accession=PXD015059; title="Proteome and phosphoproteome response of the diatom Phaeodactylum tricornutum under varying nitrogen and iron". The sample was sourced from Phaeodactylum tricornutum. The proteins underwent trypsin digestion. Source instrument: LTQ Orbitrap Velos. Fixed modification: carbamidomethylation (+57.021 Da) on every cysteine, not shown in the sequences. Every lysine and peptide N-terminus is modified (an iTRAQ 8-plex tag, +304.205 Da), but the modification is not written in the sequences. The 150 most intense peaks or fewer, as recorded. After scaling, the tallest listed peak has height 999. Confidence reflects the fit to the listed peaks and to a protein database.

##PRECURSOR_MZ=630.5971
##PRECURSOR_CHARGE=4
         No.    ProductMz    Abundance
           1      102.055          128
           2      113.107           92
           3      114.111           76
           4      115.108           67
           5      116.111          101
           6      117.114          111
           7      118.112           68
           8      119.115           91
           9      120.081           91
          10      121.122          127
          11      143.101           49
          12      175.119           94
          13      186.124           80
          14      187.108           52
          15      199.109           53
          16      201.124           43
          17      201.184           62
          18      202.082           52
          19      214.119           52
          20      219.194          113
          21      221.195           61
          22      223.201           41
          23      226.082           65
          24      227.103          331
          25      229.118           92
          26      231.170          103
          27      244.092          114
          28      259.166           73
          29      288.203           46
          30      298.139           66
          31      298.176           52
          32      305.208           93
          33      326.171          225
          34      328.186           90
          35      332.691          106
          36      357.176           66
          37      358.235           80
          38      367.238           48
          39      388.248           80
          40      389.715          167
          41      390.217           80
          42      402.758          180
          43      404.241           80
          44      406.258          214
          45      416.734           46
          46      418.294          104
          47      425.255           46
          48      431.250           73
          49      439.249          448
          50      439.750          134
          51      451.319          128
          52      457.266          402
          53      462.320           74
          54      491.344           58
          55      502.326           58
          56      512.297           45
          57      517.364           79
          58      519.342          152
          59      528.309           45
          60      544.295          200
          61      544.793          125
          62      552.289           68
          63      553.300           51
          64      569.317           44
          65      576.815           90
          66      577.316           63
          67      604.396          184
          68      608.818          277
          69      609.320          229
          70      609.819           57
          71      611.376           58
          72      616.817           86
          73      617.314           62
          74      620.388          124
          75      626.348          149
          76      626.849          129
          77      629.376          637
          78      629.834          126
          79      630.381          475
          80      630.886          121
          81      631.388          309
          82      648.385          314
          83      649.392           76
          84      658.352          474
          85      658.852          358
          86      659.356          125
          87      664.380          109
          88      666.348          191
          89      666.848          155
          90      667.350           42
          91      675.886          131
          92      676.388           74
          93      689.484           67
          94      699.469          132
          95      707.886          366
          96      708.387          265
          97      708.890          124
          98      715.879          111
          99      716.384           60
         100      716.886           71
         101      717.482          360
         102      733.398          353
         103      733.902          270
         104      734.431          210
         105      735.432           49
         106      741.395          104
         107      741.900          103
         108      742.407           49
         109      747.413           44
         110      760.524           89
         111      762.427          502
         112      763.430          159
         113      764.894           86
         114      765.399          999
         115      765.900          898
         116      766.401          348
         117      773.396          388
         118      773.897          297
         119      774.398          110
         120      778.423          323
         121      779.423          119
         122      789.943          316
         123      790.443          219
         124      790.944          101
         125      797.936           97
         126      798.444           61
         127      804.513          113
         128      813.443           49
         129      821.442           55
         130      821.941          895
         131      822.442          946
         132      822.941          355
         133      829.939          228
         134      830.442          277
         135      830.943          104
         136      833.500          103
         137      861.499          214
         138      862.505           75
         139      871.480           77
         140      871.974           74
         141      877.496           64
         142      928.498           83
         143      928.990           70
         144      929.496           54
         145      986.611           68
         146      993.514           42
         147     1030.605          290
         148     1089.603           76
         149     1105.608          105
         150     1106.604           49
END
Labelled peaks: 175.119 (y1+ +R) | 552.289 (y6++) | 616.817 (y7++ +E) | 666.348 (y8++ +V) | 715.879 (y9++ +V) | 773.396 (y10++ +D) | 829.939 (y11++ +L) | 406.258 (b1+ +T) | 519.342 (b2+ +L) | 648.385 (b3+ +E) | 762.427 (b4+ +N) | 861.499 (b5+ +V) | 1089.603 (b7+ +LD) | 764.894 (y10-NH3++) | 491.344 (a2+) | 620.388 (a3+) | 734.431 (a4+) | 833.500 (a5+) | 626.348 (prec-NH3++++) | 328.186 (int(VLD)) | 357.176 (int(LEN)) | 102.055 (imm. E) | 113.107 (reporter) | 114.111 (reporter) | 115.108 (reporter) | 116.111 (reporter) | 117.114 (reporter) | 118.112 (reporter) | 119.115 (reporter) | 121.122 (reporter) | 617.314 (y7++ isotope) | 649.392 (b3+ isotope) | 666.848 (y8++ isotope) | 667.350 (y8++ 2nd isotope) | 716.384 (y9++ isotope) | 716.886 (y9++ 2nd isotope) | 735.432 (a4+ isotope) | 763.430 (b4+ isotope) | 773.897 (y10++ isotope) | 774.398 (y10++ 2nd isotope) | 830.442 (y11++ isotope) | 830.943 (y11++ 2nd isotope) | 862.505 (b5+ isotope)
Putative peptide: TLENVLDVVEGM[Dioxidation]KFER
Posterior probability: 85%
PTMs: dioxidation on M12
Elemental formula: C96[13C]14H183N27[15N]2O35S
Theoretical neutral mass: 2518.3562 Da
Precursor error: +1.2 ppm
Explained intensity: 25%
From protein: Mitochondria-targeted chaperonin (CPN60_1, B7FQ72)
Residues: 206-221
Taxon: Phaeodactylum tricornutum
Neutral mass: 2518.359 Da
Residues the ladder does not order: G11-E15